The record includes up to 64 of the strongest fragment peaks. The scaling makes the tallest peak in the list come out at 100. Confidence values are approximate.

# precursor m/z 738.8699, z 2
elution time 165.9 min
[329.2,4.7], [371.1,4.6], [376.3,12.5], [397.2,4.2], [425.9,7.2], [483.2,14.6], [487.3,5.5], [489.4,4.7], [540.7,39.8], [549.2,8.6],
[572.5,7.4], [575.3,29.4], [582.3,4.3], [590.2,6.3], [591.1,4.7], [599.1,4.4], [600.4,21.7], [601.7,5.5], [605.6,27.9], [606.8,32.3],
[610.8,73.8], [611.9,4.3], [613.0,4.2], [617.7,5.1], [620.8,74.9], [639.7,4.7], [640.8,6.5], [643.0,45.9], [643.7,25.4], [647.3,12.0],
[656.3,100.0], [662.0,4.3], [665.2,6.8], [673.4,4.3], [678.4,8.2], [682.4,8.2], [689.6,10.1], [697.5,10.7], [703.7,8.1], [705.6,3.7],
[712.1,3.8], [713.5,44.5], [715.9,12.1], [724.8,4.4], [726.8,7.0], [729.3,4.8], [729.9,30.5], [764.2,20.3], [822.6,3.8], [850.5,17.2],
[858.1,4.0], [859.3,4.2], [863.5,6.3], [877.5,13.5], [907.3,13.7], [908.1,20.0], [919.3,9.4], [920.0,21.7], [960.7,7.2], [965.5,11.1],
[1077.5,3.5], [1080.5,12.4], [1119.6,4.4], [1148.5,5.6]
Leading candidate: [TMT6plex]-VASILHDDC[Carbamidomethyl]AF, firm, 99%
Elemental formula: C62[13C]4H102N15[15N]O20S
Matched intensity: 46%
Protein's organism: Rattus norvegicus
Order taken from the database: none
Peak annotations: b1 329.2, y3 397.2, b7++ 483.2, b3 487.3, b8++ 540.7, a4 572.5, b4-H2O 582.3, b4 600.4, b9++ 620.8, b10++ 656.3, b5 713.5, precursor-H2O++ 729.9, y6 764.2, a6 822.6, b6 850.5, y7-H2O 859.3, y7 877.5, b7 965.5, y9 1077.5, b8 1080.5, y10 1148.5

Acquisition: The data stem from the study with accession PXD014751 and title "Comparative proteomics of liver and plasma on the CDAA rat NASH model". Biological source: Rattus norvegicus. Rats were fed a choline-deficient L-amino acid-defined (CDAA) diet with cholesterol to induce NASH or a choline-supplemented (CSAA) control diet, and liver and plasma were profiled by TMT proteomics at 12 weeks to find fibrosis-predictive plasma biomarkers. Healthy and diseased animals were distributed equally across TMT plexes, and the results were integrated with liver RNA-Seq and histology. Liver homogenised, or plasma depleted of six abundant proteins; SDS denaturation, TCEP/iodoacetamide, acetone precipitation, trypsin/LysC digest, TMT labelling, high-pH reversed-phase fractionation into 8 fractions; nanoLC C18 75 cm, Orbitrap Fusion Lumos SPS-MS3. Sample details: strain: Han Wistar (RjHan:WI); time: 12 weeks on diet; diet: CDAA and CSAA animals mixed in one TMT plex. Protease for the digest: trypsin. Note that the data were acquired on Orbitrap Fusion Lumos with CID fragmentation. The fragment scans are low resolution (about ±0.5 m/z).